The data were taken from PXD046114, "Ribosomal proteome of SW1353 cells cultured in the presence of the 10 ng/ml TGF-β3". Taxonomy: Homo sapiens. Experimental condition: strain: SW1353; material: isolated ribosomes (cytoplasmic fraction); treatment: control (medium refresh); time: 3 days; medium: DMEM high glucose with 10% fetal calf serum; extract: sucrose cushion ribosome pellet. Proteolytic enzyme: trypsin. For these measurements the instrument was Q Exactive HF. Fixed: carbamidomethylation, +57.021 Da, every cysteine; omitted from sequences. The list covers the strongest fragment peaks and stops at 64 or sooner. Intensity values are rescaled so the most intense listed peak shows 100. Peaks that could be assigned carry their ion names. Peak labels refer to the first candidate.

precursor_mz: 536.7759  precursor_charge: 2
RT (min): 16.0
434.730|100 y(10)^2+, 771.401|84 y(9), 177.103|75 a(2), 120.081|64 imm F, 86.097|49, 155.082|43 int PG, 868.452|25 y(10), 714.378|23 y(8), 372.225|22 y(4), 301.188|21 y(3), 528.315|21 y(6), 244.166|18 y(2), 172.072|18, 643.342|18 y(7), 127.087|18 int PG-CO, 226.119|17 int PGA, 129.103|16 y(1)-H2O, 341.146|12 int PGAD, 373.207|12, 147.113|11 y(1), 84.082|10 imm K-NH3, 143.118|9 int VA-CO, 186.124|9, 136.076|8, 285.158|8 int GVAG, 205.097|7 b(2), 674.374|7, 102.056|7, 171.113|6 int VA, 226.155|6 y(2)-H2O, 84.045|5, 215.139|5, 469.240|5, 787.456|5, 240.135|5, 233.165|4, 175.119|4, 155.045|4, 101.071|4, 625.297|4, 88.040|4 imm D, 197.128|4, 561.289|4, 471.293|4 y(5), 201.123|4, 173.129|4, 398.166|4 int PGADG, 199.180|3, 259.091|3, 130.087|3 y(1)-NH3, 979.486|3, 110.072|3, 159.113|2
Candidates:
  GFPGADGVAGPK: 99%
Chemical formula: C48H73N13O15
Monoisotopic mass: 1071.5349 Da
Mass error: +2.2 ppm
Bonds covered: 10 of 11
Source protein: Collagen alpha-1(I) chain (COL1A1, P02452)
Position in protein: 494-505
Measured neutral mass: 1071.537 Da